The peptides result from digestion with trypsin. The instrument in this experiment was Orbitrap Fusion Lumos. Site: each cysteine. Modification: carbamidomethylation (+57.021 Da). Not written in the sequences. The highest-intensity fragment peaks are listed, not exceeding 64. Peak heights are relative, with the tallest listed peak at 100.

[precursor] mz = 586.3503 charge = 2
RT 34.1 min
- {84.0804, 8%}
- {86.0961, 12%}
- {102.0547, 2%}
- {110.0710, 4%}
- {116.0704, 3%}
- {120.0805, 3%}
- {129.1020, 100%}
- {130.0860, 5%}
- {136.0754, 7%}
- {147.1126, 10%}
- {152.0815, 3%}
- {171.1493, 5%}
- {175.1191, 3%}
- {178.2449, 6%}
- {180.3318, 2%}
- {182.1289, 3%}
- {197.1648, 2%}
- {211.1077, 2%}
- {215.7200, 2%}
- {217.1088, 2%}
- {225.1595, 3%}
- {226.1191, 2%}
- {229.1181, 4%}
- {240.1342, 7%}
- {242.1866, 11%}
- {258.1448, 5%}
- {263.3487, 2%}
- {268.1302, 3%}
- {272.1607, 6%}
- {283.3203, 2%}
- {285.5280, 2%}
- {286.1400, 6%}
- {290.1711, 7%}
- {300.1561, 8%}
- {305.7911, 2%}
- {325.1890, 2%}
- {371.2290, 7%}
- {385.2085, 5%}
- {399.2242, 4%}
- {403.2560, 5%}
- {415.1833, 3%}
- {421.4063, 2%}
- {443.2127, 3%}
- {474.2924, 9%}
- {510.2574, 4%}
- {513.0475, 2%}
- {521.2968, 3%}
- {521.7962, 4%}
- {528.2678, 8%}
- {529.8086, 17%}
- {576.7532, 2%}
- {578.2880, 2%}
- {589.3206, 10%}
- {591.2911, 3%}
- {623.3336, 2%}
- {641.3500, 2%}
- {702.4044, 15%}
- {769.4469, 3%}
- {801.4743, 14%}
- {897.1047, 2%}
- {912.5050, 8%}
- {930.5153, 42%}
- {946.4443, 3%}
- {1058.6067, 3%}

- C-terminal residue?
  That is lysine (K).

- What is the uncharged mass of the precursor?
  The calculation (m/z − 1.00728) × 2 returns 1170.686 Da.

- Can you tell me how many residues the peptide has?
  Residue count: 10.

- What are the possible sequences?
  IKEVIDALE[Methyl]K, 90%

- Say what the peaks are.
  imm. K-NH3 84.0804, imm. L/I 86.0961, imm. E 102.0547, y1-H2O 129.1020, y1-NH3 130.0860, y1 147.1126, int(EV-H2O) 211.1077, b2-NH3 225.1595, int(EV) 229.1181, int(KE-H2O) 240.1342, b2 242.1866, int(KE) 258.1448, y2-H2O 272.1607, y2 290.1711, int(IDA) 300.1561, b3 371.2290, int(VIDA) 399.2242, y3 403.2560, int(DALE[Methyl]) 443.2127, y4 474.2924, y9-NH3 2+ 521.2968, y9 2+ 529.8086, y5 589.3206, y6 702.4044, b7 769.4469, y7 801.4743, y8-H2O 912.5050, y8 930.5153, y9 1058.6067

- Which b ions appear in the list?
  b2, b3 and b7.

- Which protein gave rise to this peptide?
  GTP cyclohydrolase 1 type 2 homolog (PI172_1527, A0AAD1BKX4), residues 40 to 49; it is shared, with other genes numbering 13.

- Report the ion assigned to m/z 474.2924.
  That peak, m/z 474.2924, is y4: the last 4 residues (ALEK), charge 1+.